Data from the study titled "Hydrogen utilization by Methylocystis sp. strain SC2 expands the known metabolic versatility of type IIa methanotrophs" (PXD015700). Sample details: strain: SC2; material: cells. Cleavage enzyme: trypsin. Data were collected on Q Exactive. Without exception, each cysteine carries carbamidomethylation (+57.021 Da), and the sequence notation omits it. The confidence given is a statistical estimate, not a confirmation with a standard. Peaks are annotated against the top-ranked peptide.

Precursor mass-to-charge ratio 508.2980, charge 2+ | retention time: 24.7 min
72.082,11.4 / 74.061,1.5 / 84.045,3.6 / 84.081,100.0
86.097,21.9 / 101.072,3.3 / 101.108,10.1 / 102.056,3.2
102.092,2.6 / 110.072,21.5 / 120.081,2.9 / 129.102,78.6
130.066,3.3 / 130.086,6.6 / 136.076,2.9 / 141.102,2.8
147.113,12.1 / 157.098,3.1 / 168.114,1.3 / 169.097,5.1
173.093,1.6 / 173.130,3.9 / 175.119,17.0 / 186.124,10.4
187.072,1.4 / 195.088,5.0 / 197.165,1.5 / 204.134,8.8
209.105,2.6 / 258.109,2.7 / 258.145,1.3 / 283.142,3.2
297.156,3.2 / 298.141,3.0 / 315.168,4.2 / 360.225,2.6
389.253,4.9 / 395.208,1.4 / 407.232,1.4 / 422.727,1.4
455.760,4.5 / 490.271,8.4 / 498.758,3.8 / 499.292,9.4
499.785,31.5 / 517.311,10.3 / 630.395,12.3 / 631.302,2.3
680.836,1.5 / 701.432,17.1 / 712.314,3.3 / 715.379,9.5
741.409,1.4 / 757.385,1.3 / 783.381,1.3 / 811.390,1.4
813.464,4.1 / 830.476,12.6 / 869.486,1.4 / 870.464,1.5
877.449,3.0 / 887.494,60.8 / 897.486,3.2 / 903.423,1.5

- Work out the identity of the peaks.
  {"y1": 175.119, "y3": 389.253, "y4": 517.311, "y5": 630.395, "y6": 701.432, "y7": 830.476, "y8": 887.494, "b2": 186.124, "b3": 315.168, "b5": 499.292, "y7-17^2": 407.232, "y8-18": 869.486, "y8-17": 870.464, "b2-18": 168.114, "b2-17": 169.097, "b3-18": 297.156, "b3-17": 298.141, "a1": 101.108, "precursor-17^2": 499.785, "internal GE": 187.072, "internal GEA": 258.109, "T immonium": 74.061, "E-18 immonium": 84.045, "K-17 immonium": 84.081, "L/I immonium": 86.097, "Q immonium": 101.072, "E immonium": 102.056}

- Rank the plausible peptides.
  KGEALQTLR, 0.99